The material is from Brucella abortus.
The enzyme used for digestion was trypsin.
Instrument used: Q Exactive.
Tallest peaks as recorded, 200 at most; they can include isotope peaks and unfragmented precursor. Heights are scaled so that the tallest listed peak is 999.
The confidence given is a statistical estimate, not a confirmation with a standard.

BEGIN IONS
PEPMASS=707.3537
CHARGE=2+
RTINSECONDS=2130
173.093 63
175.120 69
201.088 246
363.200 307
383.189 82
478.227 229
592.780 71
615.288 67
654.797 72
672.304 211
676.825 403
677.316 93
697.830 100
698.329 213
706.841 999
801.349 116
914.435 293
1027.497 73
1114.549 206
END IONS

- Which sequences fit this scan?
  {"EAVSLLEGHN[+0.9840]STR": 0.99}

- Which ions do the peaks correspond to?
  a2 173.09
y1 175.12
b2 201.09
y3 363.20
y4 478.23
y5 615.29
y6 672.30
y7 801.35
y8 914.44
y10 1114.55

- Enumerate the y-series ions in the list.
  y1, y3, y4, y5, y6, y7, y8 and y10.